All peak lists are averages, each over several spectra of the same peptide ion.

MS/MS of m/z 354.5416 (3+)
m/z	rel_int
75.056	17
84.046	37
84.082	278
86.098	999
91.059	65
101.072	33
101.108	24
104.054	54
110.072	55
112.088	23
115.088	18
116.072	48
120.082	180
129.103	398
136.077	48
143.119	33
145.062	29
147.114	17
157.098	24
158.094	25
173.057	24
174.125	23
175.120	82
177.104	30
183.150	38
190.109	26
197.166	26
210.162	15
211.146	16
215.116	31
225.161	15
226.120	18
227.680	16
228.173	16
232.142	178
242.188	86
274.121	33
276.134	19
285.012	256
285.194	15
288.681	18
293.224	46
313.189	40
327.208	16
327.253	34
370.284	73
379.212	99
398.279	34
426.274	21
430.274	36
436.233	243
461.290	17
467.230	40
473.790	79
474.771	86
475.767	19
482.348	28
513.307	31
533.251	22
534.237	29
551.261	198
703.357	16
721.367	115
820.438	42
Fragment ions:
| m/z | ion |
|---|---|
| 175.120 | y1 +R |
| 232.142 | y2 +G |
| 379.212 | y3 +F |
| 190.109 | y3 2+ |
| 436.233 | y4 +G |
| 551.261 | y5 +N[+0.9840] |
| 276.134 | y5 2+ |
| 721.367 | y7 +GI |
| 820.438 | y8 +V |
| 474.771 | y9 2+ +K |
| 242.188 | b2 +IK |
| 398.279 | b4 +VG |
| 158.094 | y1-NH3 |
| 215.116 | y2-NH3 |
| 534.237 | y5-NH3 |
| 225.161 | b2-NH3 |
| 370.284 | a4 |
| 129.103 | internal VG-CO |
| 145.062 | internal N[+0.9840]G-CO |
| 157.098 | internal VG |
| 173.057 | internal N[+0.9840]G |
| 228.173 | internal KV |
| 285.194 | internal KVG |
| 84.082 | imm(K-NH3) |
| 86.098 | imm(L/I) |
| 101.108 | imm(K) |
| 112.088 | imm(R-NH3) |
| 120.082 | imm(F) |
Peptide call: IKVGIN[+0.9840]GFGR
Posterior probability: 99%
Modifications: deamidation on N6
Formula: C48H80N14O13
Monoisotopic mass: 1060.6029 Da
Share of listed intensity explained: 71%
Bonds covered: 9 of 9
Residues whose order the peaks leave open: none

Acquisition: The sample was obtained from Escherichia coli. For these spectra the fragmentation method was HCD.